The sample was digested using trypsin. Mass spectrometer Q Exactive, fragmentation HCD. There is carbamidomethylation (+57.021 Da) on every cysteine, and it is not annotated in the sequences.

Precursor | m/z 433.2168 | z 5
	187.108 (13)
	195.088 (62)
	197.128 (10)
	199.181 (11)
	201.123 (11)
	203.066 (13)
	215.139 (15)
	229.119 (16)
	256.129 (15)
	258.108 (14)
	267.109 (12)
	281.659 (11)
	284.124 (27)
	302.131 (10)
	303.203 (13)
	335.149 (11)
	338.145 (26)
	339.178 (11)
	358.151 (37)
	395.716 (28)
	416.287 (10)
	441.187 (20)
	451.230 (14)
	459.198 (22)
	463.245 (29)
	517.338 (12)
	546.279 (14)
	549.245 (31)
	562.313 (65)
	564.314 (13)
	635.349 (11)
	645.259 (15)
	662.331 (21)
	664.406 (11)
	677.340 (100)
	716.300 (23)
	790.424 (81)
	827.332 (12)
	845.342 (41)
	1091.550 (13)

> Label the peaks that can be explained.
463.245 y3 +CRK
562.313 y4 +V
281.659 y4^2+
677.340 y5 +D
790.424 y6 +L
395.716 y6^2+
1091.550 y9 +DSV
546.279 y9^2+
195.088 b2 +GH
358.151 b3 +Y
459.198 b4 +T
645.259 b6 +EG
716.300 b7 +A
845.342 b8 +E
441.187 b4-H2O
827.332 b8-H2O
187.108 internal SV
201.123 internal ID-CO
203.066 internal DS
229.119 internal ID
258.108 internal EGA

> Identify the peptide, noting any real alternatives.
GHYTEGAELIDSVLDVCRK [almost certain, 99%]

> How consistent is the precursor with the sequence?
The calculated m/z comes out at 433.2168, for an error of +0.1 ppm.